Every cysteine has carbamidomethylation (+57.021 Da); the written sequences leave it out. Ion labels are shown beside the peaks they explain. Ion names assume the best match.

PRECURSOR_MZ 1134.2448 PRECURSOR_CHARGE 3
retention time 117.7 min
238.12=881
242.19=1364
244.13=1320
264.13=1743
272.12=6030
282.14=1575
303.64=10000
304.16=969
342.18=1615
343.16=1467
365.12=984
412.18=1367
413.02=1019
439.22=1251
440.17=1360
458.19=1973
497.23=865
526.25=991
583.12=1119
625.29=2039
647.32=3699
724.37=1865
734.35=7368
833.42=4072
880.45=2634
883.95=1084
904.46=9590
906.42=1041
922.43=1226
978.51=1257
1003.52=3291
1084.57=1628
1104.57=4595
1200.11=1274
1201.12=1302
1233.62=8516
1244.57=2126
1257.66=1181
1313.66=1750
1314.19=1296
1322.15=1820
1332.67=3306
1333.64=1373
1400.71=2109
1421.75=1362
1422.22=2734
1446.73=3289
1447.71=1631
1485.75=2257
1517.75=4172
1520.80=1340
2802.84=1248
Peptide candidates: no confident match
Precursor neutral mass: 3399.713 Da

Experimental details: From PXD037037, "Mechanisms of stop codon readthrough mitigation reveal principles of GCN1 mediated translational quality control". Species in the dataset: Caenorhabditis elegans and Homo sapiens. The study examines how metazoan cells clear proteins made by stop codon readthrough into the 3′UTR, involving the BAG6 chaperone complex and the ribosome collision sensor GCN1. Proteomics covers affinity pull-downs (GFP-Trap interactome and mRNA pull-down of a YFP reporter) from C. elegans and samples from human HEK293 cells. Digestion protease: trypsin. Fragmentation: HCD; instrument: Q Exactive HF.